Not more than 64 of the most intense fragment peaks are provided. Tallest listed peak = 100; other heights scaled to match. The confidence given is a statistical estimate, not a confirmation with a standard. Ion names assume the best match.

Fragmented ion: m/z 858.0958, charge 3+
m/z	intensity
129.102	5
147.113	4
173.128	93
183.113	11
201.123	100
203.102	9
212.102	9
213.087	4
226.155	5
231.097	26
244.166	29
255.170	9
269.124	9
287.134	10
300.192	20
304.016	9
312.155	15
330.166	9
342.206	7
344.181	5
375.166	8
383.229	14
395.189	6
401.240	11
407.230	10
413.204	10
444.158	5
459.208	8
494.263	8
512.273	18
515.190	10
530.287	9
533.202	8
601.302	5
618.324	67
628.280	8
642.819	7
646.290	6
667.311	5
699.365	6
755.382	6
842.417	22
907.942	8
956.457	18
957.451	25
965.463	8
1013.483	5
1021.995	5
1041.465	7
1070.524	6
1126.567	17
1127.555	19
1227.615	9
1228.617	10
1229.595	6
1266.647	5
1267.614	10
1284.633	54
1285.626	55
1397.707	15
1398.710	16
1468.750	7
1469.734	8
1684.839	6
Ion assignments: 129.102 [y1-H2O], 147.113 [y1], 173.128 [a2], 183.113 [b2-H2O], 201.123 [b2], 203.102 [internal TE-CO], 212.102 [internal PN], 213.087 [internal TE-H2O], 226.155 [y2-H2O], 231.097 [internal TE], 244.166 [y2], 287.134 [internal GGTA], 300.192 [b3], 312.155 [internal VTE-H2O], 330.166 [internal VTE], 344.181 [internal TEI], 375.166 [internal PNY], 383.229 [b4-H2O], 401.240 [b4], 407.230 [y3], 413.204 [y7-NH3++], 459.208 [internal TEIN[Deamidated]], 512.273 [b5-H2O], 530.287 [b5], 601.302 [y5-NH3], 618.324 [y5], 642.819 [y12++], 699.365 [y13++], 755.382 [y6], 842.417 [y7], 907.942 [y18++], 956.457 [y8], 965.463 [y19++], 1013.483 [y20-NH3++], 1021.995 [y20++], 1126.567 [y10], 1227.615 [y11], 1228.617 [y11 iso1], 1267.614 [y12-NH3], 1284.633 [y12], 1285.626 [y12 iso1], 1397.707 [y13], 1398.710 [y13 iso1], 1468.750 [y14]
Suggested sequence: SLVTEIN[Deamidated]MGGTAIGTGINSHPNYPK [95%]
Modifications: deamidation on N7 | Elemental formula: C111H178N30O38S | Calculated monoisotopic mass: 2571.2639 Da | Error: +0.6 ppm | Share of listed intensity explained: 82% | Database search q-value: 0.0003 | Protein match: Aspartate ammonia-lyase (aspA, A0AAI8QH55) | Location: 220-244

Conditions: Sample origin: Helicobacter cinaedi CCUG 18818 = ATCC BAA-847. Recorded for this sample: strain: ATCC BAA-847. Cleaved with trypsin. These spectra were measured on Q Exactive HF.